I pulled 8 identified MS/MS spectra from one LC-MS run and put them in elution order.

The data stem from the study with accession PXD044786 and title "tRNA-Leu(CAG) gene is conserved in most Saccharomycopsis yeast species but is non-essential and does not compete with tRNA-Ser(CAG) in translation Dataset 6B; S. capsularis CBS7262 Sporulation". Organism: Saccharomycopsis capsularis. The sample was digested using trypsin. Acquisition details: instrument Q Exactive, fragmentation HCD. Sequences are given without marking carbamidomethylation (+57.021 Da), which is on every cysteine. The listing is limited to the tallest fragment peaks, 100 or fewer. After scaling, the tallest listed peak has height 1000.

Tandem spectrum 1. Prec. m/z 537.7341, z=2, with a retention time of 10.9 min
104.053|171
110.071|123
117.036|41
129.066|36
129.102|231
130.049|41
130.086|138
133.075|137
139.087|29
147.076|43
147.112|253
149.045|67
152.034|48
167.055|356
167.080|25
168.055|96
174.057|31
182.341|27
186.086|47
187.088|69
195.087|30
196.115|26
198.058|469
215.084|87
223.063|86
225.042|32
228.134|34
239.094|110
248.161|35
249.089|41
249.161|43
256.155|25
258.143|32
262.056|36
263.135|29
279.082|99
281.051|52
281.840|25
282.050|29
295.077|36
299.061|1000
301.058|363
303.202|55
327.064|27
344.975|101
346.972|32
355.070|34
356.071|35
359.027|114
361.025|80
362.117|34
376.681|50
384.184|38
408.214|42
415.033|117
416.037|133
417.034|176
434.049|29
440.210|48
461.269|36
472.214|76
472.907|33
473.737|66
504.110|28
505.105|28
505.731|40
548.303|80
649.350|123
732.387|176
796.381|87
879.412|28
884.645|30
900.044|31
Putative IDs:
  MM[+15.9949]M[+15.9949]TSGTGVK (highly likely, 85%)
  M[+15.9949]MM[+15.9949]TSGTGVK (less likely, 15%)
Too few site-determining ions to place the modification firmly.
Modified residues: oxidation on M2 and oxidation on M3
Order not shown by the fragments: G6-T7, G8-V9
Peak annotations under the best match:
y1: 147.112
y3: 303.202
y5: 461.269
y6: 548.303
y7: 649.350
y8: 796.381
y9^2: 472.214
b2: 279.082
y1-18: 129.102
y1-17: 130.086
y8-64: 732.387
b2-64: 215.084
b3-64: 362.117
precursor-64^2: 505.731
immonium M: 104.053

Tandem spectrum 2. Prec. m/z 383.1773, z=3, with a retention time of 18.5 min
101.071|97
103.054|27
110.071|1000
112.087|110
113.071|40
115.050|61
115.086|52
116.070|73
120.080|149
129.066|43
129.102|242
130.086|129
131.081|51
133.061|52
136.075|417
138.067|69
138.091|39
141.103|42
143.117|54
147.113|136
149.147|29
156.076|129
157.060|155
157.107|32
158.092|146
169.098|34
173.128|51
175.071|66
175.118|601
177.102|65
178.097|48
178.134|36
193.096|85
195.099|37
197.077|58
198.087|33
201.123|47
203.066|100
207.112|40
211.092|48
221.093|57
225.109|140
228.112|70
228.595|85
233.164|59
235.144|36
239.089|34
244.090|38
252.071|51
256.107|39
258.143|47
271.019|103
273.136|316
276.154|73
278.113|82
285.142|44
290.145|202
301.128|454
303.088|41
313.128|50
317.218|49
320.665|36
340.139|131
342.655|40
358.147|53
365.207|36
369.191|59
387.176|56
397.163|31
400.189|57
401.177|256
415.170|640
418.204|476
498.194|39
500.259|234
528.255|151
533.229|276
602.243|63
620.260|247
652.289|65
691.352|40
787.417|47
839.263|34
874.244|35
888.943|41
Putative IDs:
  HYGGLSDQDR (almost certain, 99%)
Modified residues: none
Order not shown by the fragments: H1-Y2
Peak annotations:
y1: 175.118
y2: 290.145
y3: 418.204
y4: 533.229
y5: 620.260
b2: 301.128
b3: 358.147
b4: 415.170
b5: 528.255
y1-18: 157.107
y1-17: 158.092
y3-18: 400.189
y3-17: 401.177
y7-17^2: 387.176
b3-18: 340.139
b4-18: 397.163
a2: 273.136
a5: 500.259
int. GG: 115.050
int. LS-28: 173.128
int. SD-28: 175.071
int. YG-28: 193.096
int. LS: 201.123
int. SD: 203.066
int. YG: 221.093
int. DQ: 244.090
int. GLS: 258.143
int. YGG: 278.113
immonium Q: 101.071
immonium H: 110.071
immonium R-17: 112.087
immonium Y: 136.075

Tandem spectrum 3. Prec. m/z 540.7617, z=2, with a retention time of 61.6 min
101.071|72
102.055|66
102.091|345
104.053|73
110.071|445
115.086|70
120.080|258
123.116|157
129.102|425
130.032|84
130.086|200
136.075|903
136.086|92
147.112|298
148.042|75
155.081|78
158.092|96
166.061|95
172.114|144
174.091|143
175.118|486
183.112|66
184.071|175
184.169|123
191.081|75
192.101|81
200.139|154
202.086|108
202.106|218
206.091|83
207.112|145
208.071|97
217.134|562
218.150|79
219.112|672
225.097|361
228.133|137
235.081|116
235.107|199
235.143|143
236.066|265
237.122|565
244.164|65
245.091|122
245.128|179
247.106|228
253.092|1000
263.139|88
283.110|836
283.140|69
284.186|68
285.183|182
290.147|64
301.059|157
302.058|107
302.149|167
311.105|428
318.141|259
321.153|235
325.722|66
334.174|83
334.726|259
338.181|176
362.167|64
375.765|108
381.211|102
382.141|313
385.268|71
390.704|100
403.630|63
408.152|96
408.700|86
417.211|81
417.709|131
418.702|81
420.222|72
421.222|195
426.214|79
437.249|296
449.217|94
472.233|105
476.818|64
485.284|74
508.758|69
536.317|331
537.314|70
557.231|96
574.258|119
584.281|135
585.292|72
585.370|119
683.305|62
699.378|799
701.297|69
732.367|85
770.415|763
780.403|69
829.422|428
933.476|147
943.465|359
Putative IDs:
  M[+15.9949]YAYVVYR (almost certain, 99%)
Modified residues: oxidation on M1
Order not shown by the fragments: none
Peak annotations:
y1: 175.118
y2: 338.181
y3: 437.249
y4: 536.317
y5: 699.378
y6: 770.415
y7: 933.476
b2: 311.105
b3: 382.141
y1-17: 158.092
y2-17: 321.153
y3-17: 420.222
b2-64: 247.106
b3-64: 318.141
a2: 283.110
precursor-64^2: 508.758
int. AYV: 334.174
immonium M: 104.053
immonium Y: 136.075

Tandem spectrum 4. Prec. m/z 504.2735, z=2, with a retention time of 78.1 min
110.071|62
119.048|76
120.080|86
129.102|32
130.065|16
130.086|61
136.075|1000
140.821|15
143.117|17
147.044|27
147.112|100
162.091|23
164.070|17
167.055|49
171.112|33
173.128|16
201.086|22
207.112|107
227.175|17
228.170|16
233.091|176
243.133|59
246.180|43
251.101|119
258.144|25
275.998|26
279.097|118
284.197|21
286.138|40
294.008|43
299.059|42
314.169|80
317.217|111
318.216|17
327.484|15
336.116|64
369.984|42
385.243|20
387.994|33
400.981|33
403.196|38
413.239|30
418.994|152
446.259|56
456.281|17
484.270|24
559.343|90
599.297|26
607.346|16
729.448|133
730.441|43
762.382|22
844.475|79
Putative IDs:
  YDGLLEAVK (almost certain, 99%)
Modified residues: none
Order not shown by the fragments: none
Peak annotations:
y1: 147.112
y2: 246.180
y3: 317.217
y4: 446.259
y5: 559.343
y7: 729.448
y8: 844.475
b2: 279.097
b3: 336.116
y1-18: 129.102
y1-17: 130.086
y2-18: 228.170
a2: 251.101
int. GL-28: 143.117
int. GL: 171.112
int. EA: 201.086
int. LL: 227.175
int. LE: 243.133
int. GLL: 284.197
int. DGL: 286.138
int. LEA: 314.169
int. GLLE: 413.239
immonium Y: 136.075

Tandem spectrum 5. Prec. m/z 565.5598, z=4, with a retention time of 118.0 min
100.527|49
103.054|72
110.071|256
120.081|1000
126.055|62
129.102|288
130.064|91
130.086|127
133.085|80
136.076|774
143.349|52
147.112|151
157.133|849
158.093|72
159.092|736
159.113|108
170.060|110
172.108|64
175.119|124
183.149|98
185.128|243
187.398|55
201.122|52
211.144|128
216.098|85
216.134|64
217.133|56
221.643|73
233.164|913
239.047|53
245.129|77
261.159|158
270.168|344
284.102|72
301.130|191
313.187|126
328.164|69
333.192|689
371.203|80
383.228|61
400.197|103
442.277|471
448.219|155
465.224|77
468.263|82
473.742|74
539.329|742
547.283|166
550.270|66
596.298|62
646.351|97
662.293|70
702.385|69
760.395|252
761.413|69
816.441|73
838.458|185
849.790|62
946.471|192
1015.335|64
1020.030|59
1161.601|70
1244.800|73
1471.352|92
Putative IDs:
  FIPSKPLSVEPFTNYPPLGR (highly likely, 90%)
Modified residues: none
Order not shown by the fragments: F1-I2, P3-E10, P11-T13, P17-G19
Peak annotations:
y1: 175.119
y4: 442.277
y4^2: 221.643
y5: 539.329
y5^2: 270.168
y6: 702.385
y7: 816.441
y10: 1161.601
b2: 261.159
y1-17: 158.093
a2: 233.164
int. IP-28: 183.149
int. LS: 201.122
int. IP: 211.144
int. TN: 216.098
int. SK: 216.134
int. PF-28: 217.133
int. PF: 245.129
int. PSK: 313.187
immonium F: 120.081
immonium Y: 136.076

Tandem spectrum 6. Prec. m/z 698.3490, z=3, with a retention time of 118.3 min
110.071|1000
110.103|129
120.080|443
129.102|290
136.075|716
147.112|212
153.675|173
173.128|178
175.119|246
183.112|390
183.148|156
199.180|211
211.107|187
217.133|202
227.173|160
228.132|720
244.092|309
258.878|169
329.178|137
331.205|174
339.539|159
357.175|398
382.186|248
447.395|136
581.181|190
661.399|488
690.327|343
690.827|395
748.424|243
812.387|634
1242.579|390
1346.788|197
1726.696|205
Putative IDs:
  LNELPFHSEDYSPLLYR (almost certain, 99%)
Modified residues: none
Order not shown by the fragments: L1-N2, P5-F6, S8-Y11, P13-Y16
Peak annotations:
y1: 175.119
y5: 661.399
y5^2: 331.205
y6: 748.424
y10: 1242.579
y11^2: 690.327
y13^2: 812.387
b2: 228.132
b3: 357.175
b2-17: 211.107
a3: 329.178
int. LL-28: 199.180
int. LL: 227.173
int. NE: 244.092
int. PFH: 382.186
immonium H: 110.071
immonium F: 120.080
immonium Y: 136.075
y11^2+i: 690.827

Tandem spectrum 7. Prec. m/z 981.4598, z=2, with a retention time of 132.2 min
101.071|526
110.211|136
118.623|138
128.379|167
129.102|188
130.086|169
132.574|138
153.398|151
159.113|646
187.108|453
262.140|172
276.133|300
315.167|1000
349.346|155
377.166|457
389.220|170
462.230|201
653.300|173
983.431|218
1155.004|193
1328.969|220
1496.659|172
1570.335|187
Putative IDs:
  SVQFLEQFSDQYIDDK (highly likely, 90%)
Modified residues: none
Order not shown by the fragments: S1-V2, L5-F8, S9-I13, D15-K16
Peak annotations:
y2: 262.140
y3: 377.166
y8: 983.431
b2: 187.108
b3: 315.167
b4: 462.230
y1-18: 129.102
y1-17: 130.086
a2: 159.113
int. QF: 276.133
int. QFL: 389.220
immonium Q: 101.071

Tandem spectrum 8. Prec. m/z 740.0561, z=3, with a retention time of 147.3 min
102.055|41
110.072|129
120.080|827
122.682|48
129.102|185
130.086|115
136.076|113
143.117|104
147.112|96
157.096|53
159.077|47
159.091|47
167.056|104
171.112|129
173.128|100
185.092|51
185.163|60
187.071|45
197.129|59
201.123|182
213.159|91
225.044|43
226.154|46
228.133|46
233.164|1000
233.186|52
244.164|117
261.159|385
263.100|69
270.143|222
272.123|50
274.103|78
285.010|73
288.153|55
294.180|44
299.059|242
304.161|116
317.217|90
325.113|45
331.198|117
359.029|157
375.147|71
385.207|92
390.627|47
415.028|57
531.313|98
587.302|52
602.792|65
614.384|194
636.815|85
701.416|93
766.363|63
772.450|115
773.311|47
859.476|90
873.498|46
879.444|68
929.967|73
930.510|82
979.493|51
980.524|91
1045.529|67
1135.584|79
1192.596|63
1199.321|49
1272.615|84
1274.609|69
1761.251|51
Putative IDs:
  FIVTSADVIHDFCVPSLGLK (highly likely, 90%)
Modified residues: only the fixed ones
Order not shown by the fragments: F1-I2, S5-I9, D11-V14, P15-L17, G18-L19
Peak annotations:
y1: 147.112
y3: 317.217
y6: 614.384
y10: 1135.584
y11^2: 636.815
y16^2: 879.444
y17^2: 929.967
y18^2: 979.493
b2: 261.159
y1-18: 129.102
y1-17: 130.086
a2: 233.164
int. LG-28: 143.117
int. PS-28: 157.096
int. SA: 159.077
int. LG: 171.112
int. VT-28: 173.128
int. PS: 185.092
int. IV-28: 185.163
int. AD: 187.071
int. VP: 197.129
int. VT: 201.123
int. IV: 213.159
int. DF: 263.100
int. VTS-18: 270.143
int. SAD: 274.103
int. VTS: 288.153
int. TSAD: 375.147
immonium H: 110.072
immonium F: 120.080